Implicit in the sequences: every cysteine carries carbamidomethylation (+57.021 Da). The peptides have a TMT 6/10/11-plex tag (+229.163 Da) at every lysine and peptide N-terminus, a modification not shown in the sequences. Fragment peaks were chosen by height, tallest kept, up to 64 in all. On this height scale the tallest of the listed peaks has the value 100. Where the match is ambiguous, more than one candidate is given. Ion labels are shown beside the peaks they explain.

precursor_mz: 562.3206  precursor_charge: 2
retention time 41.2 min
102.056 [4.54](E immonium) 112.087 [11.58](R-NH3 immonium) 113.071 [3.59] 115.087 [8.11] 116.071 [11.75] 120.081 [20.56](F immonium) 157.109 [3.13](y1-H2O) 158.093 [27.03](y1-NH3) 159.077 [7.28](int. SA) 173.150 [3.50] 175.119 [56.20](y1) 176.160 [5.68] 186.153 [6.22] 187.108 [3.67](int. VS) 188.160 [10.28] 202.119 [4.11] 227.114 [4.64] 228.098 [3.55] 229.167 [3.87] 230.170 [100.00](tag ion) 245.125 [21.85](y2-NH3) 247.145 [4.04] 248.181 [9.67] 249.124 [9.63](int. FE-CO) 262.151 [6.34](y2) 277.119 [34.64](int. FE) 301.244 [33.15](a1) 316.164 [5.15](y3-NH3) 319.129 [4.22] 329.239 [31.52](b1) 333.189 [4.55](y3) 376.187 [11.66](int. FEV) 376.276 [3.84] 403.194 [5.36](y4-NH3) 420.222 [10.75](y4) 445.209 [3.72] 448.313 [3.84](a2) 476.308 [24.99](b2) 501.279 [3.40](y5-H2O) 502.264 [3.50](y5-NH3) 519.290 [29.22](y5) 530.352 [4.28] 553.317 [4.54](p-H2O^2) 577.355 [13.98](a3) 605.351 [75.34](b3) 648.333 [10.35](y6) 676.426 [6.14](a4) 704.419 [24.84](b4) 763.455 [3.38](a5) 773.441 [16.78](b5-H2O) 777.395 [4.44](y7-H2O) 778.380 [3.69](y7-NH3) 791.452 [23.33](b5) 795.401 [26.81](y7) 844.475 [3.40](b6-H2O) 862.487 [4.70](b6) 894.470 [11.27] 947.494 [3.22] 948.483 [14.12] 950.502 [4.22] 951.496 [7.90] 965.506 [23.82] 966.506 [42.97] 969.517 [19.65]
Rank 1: VFEVSASR 99%
Monoisotopic mass: 1122.6236 Da | Intensity explained: 76% | Source protein: Leucine--tRNA ligase, cytoplasmic (Lars1, Q8BMJ2) | Observed mass: 1122.627 Da | Order taken from the database: none

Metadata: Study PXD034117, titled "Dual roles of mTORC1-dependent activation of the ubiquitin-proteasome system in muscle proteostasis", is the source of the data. The analysed material came from Mus musculus. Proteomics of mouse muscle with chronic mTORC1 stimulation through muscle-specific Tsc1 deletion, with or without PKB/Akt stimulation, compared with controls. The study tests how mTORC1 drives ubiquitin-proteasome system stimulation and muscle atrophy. The sample: material: skeletal muscle. Proteins were subjected to digestion with trypsin. MS instrument: Q Exactive HF.